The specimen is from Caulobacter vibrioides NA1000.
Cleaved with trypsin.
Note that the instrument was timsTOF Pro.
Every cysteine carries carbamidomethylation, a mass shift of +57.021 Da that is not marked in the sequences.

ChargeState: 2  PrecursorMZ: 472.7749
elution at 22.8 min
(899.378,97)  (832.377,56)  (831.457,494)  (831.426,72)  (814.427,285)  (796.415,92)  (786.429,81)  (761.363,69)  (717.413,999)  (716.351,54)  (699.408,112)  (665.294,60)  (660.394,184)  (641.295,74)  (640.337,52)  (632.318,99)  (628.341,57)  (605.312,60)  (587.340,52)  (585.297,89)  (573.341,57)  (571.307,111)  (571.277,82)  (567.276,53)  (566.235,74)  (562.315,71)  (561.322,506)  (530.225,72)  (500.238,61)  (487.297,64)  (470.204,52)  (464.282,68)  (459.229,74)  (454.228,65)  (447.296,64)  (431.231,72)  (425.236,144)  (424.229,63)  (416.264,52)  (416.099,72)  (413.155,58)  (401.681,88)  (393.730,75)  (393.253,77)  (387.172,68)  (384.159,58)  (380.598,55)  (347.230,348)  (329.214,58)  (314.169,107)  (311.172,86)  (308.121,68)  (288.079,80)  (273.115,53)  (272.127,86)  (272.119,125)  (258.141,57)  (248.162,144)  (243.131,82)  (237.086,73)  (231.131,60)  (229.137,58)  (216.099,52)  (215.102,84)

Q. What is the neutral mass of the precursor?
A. 943.535 Da, from (m/z − 1.00728) × 2.

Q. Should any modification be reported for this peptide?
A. The answer is no.

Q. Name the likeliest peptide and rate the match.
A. LNGVDVVTK (high, 99%)

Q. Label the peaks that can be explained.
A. {"717.413": "y7+", "561.322": "y5+", "831.457": "y8+", "347.230": "y3+", "814.427": "y8-NH3+", "660.394": "y6+", "248.162": "y2+", "699.408": "y7-H2O+", "314.169": "internal VDV", "272.127": "internal GVD", "215.102": "internal VD", "231.131": "y2-NH3+", "329.214": "y3-H2O+"}

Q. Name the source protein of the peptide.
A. Translocation and assembly module subunit TamA (CCNA_01675, A0A0H3C7Z3), residues 194 to 202.

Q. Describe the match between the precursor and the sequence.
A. The computed m/z is 472.7742; the error is therefore +1.5 ppm.

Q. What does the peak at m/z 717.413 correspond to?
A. That's y7+ at m/z 717.413, in other words the last 7 residues (GVDVVTK), charge 1+.

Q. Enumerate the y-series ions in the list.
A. y2, y3, y5, y6, y7 and y8.